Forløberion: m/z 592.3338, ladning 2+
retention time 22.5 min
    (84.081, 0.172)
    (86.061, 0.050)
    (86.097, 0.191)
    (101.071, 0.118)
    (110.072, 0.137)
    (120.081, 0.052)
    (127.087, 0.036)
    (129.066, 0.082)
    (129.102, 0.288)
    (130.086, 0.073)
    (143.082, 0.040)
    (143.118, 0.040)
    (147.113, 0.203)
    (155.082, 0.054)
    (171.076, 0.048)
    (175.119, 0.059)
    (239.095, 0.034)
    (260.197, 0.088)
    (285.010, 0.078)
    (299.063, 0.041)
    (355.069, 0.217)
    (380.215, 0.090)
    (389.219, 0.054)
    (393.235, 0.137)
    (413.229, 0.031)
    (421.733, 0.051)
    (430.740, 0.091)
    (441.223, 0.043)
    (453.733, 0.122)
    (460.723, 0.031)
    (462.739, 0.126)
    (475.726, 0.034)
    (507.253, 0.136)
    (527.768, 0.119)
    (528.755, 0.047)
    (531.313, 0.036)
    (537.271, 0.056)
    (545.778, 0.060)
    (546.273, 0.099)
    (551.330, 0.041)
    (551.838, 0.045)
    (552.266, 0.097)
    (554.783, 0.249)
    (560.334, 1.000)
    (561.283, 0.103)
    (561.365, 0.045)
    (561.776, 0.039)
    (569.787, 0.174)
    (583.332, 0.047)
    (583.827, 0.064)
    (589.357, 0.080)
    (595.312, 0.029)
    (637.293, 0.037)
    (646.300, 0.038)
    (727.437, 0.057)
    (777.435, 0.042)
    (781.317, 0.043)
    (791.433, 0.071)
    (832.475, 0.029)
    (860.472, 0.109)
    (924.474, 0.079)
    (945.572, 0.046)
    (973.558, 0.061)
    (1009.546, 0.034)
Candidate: RVHPVSTM[Oxidation]IK (0.99)
PTMs: oxidation on M8
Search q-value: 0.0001
Organism: Homo sapiens
Measured neutral mass: 1182.653 Da
Order taken from the database: R1-H3, P4-V5, S6-T7
Annotated peaks: imm K-NH3 84.081 | imm L/I 86.097 | imm H 110.072 | y1-H2O 129.102 | y1-NH3 130.086 | y1 147.113 | y2 260.197 | b7-H2O(2+) 380.215 | b7(2+) 389.219 | b3 393.235 | b8-H2O(2+) 453.733 | b8(2+) 462.739 | y5-CH4SO 531.313 | prec-CH4SO(2+) 560.334 | a5 561.365 | prec-H2O(2+) 583.332 | b5 589.357 | y5 595.312 | y7-CH4SO 727.437 | b7 777.435 | y7 791.433 | b8-CH4SO 860.472 | b8 924.474 | b9-CH4SO 973.558 | y9-H2O 1009.546

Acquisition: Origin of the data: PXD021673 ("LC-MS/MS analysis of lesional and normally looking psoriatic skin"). Source organism: Homo sapiens. Experimental condition: material: healthy skin; clinical group: healthy volunteer. Proteins were cut into peptides with trypsin. MS/MS on Q Exactive, fragmentation by HCD.